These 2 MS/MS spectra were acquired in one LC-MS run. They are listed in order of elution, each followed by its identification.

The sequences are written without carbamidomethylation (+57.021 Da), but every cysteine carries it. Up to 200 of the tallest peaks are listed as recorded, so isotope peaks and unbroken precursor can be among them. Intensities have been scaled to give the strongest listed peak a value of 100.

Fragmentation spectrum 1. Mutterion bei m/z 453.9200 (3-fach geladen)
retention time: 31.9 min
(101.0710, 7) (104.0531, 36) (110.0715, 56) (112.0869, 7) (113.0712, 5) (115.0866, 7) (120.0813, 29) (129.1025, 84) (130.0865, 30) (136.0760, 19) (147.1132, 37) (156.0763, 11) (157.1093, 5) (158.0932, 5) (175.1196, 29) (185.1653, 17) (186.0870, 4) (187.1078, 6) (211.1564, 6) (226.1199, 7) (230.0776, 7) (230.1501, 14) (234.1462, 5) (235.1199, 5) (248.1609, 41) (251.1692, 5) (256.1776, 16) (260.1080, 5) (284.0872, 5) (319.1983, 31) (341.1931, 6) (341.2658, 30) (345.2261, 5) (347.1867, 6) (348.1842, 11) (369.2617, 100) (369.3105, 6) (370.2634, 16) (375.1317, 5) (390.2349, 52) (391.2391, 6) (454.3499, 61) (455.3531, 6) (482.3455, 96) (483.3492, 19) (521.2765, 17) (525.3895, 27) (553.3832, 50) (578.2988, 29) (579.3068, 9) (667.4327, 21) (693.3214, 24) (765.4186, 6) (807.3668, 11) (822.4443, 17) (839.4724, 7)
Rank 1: RVLIANN(deam)GMAATK
Chance of being right: 0.99
Chemical formula: C57H102N18O18S; Calculated monoisotopic mass: 1358.7340 Da; Matched intensity: 81%; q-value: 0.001
Matched peaks: 147.1132 y1 | 248.1609 y2 | 319.1983 y3 | 390.2349 y4 | 521.2765 y5 | 578.2988 y6 | 693.3214 y7 | 807.3668 y8 | 256.1776 b2 | 369.2617 b3 | 482.3455 b4 | 553.3832 b5 | 667.4327 b6 | 839.4724 b8 | 129.1025 y1-H2O | 130.0865 y1-NH3 | 230.1501 y2-H2O | 187.1078 y4-NH3^2 | 120.0813 b2-NH3^2 | 822.4443 b8-NH3 | 341.2658 a3 | 454.3499 a4 | 525.3895 a5 | 158.0932 int AN-CO | 186.0870 int AN | 230.0776 int NN(deam) | 260.1080 int GMA | 375.1317 int N(deam)GMA | 104.0531 M immonium | 112.0869 R-NH3 immonium | 370.2634 b3 13C | 391.2391 y4 13C | 455.3531 a4 13C | 483.3492 b4 13C | 579.3068 y6 13C

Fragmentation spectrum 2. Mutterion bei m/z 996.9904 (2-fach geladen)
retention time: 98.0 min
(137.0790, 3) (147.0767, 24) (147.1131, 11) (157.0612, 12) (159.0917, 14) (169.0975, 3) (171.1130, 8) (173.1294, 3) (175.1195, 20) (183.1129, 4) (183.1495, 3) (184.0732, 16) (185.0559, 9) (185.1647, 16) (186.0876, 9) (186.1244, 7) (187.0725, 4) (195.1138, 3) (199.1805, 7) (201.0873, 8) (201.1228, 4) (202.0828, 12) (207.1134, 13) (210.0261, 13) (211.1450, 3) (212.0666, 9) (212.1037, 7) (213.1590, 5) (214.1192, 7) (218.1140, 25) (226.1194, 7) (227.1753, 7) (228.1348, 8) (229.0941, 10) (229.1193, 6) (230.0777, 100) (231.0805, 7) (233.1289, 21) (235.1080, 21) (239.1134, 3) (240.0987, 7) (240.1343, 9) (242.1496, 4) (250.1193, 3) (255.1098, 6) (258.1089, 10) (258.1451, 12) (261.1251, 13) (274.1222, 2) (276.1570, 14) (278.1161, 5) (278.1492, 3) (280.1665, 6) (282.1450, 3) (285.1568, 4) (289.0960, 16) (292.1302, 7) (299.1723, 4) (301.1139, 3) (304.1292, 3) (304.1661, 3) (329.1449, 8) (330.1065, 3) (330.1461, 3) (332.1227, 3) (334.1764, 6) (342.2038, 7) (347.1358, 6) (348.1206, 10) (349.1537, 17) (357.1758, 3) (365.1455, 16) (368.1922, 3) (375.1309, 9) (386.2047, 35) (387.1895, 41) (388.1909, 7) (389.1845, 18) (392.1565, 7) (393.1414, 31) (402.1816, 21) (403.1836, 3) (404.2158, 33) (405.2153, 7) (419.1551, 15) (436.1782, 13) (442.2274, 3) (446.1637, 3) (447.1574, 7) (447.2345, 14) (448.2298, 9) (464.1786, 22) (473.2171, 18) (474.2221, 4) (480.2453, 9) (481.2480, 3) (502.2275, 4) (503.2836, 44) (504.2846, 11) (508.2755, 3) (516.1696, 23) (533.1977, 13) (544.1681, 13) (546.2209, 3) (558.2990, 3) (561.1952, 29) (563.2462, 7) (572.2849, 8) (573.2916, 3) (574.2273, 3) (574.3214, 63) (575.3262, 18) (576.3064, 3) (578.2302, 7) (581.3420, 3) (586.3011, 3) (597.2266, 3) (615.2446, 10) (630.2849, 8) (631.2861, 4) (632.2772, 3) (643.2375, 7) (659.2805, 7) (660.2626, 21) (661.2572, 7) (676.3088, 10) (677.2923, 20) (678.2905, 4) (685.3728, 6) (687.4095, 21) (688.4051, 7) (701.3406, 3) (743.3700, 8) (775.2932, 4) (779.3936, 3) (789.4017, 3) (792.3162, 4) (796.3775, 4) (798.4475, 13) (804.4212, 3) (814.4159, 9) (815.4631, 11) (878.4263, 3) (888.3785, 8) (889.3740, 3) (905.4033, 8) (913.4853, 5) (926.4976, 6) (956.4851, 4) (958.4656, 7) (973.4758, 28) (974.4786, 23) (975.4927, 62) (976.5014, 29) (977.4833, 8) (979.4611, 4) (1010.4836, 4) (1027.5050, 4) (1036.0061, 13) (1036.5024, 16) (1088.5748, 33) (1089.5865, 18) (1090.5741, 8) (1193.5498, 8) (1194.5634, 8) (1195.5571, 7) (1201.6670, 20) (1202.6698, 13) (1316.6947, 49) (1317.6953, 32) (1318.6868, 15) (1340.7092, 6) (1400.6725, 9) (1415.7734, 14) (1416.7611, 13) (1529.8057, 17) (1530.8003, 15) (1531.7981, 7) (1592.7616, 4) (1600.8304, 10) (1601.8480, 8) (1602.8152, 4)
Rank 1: NN(deam)YANVDLICQIAVQEK
Chance of being right: 0.85
Other candidates: N(deam)NYANVDLICQIAVQEK (0.15)
Chemical formula: C85H137N23O30S; Calculated monoisotopic mass: 1991.9622 Da; Matched intensity: 60%
Matched peaks, assuming the first: 147.1131 y1 | 276.1570 y2 | 404.2158 y3 | 503.2836 y4 | 574.3214 y5 | 687.4095 y6 | 815.4631 y7 | 975.4927 y8 | 1088.5748 y9 | 1201.6670 y10 | 1316.6947 y11 | 1415.7734 y12 | 1529.8057 y13 | 1600.8304 y14 | 230.0777 b2 | 393.1414 b3 | 464.1786 b4 | 677.2923 b6 | 792.3162 b7 | 905.4033 b8 | 258.1451 y2-H2O | 386.2047 y3-H2O | 387.1895 y3-NH3 | 798.4475 y7-NH3 | 958.4656 y8-NH3 | 212.0666 b2-H2O | 375.1309 b3-H2O | 446.1637 b4-H2O | 447.1574 b4-NH3 | 561.1952 b5-NH3 | 659.2805 b6-H2O | 660.2626 b6-NH3 | 775.2932 b7-NH3 | 888.3785 b8-NH3 | 202.0828 a2 | 365.1455 a3 | 171.1130 int AV | 186.0876 int AN | 186.1244 int NV-CO | 199.1805 int LI-CO | 201.1228 int DL-CO | 207.1134 int YA-CO | 214.1192 int NV | 227.1753 int LI | 228.1348 int VQ | 229.1193 int DL | 235.1080 int YA | 240.0987 int QE-H2O | 242.1496 int QI | 258.1089 int QE | 274.1222 int IC | 285.1568 int ANV | 289.0960 int CQ | 299.1723 int AVQ | 329.1449 int NVD | 342.2038 int DLI | 349.1537 int YAN | 357.1758 int VQE | 402.1816 int ICQ | 473.2171 int CQIA | 231.0805 b2 13C | 330.1461 int NVD 13C | 388.1909 y3-NH3 13C | 403.1836 int ICQ 13C | 405.2153 y3 13C | 474.2221 int CQIA 13C | 504.2846 y4 13C | 575.3262 y5 13C | 678.2905 b6 13C | 889.3740 b8-NH3 13C | 976.5014 y8 13C | 1089.5865 y9 13C | 1202.6698 y10 13C | 1317.6953 y11 13C | 1530.8003 y13 13C | 1531.7981 y13 13C2

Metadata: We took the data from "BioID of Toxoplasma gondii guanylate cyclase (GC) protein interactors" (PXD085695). The sample is from Toxoplasma gondii RH. Sample conditions: strain: RH; material: tachyzoites (purified from human foreskin fibroblasts); treatment: biotin 160 µM; time: 18 h; medium: D10 medium on human foreskin fibroblasts; extract: streptavidin pull-down of biotinylated proteins, on-bead trypsin digest. Enzymatic digestion was performed using trypsin. Mass spectrometer used: Q Exactive.